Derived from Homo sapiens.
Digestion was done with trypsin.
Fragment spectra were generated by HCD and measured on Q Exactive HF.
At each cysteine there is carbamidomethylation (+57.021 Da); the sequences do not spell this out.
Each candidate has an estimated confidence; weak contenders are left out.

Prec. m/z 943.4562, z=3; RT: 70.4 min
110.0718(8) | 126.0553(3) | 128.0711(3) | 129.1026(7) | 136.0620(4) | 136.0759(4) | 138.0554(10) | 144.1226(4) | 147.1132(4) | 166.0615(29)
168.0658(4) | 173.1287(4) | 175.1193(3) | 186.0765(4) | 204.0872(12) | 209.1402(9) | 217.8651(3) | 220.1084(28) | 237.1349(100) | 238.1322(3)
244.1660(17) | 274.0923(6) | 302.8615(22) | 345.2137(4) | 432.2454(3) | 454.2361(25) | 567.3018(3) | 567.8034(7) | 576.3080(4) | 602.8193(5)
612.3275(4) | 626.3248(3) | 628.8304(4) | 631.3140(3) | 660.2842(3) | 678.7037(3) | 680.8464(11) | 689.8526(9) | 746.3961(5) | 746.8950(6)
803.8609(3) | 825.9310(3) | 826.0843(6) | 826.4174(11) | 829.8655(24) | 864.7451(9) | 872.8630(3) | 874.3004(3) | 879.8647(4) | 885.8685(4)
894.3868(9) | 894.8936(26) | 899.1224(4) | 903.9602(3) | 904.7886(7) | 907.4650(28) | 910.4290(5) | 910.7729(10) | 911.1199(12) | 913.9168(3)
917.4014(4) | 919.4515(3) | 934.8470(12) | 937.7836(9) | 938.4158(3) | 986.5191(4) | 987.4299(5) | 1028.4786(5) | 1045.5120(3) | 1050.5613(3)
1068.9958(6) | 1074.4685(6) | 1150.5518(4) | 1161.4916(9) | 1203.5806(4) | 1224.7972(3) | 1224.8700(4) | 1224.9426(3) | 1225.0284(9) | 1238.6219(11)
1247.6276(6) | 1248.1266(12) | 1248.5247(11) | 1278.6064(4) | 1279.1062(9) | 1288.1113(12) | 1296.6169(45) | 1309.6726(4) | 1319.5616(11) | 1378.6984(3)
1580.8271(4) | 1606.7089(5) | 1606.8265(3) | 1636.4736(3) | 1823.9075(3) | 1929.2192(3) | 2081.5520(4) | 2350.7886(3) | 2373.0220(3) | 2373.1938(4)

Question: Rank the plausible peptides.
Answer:
1) VHPGTSITASVTASSLASSS(ph)PPSGHSTPK 0.95

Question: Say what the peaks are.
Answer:
110.0718 → Imm-H
129.1026 → y1-H2O
147.1132 → y1
209.1402 → a2
237.1349 → b2
244.1660 → y2
345.2137 → y3
432.2454 → y4
454.2361 → y9(2+)
567.3018 → b12-H2O(2+)
576.3080 → b12(2+)
602.8193 → b13-H2O(2+)
626.3248 → y6
660.2842 → y13(2+)
689.8526 → b15-H2O(2+)
746.3961 → b16-H2O(2+)
746.8950 → b16-H2O(2+) isotope
803.8609 → y16(2+)
864.7451 → y27(3+)
907.4650 → y9
910.4290 → y28(3+)
937.7836 → precursor-NH3(3+)
1050.5613 → b11
1068.9958 → y22(2+)
1074.4685 → y10
1150.5518 → y12-H3PO4
1161.4916 → y11
1247.6276 → y27-H3PO4(2+)
1248.1266 → y27-H3PO4(2+) isotope
1248.5247 → y12
1288.1113 → y27-NH3(2+)
1296.6169 → y27(2+)
1309.6726 → b14
1319.5616 → y13
1378.6984 → b15-H2O
1580.8271 → b17
1606.7089 → y16
1823.9075 → b20-H3PO4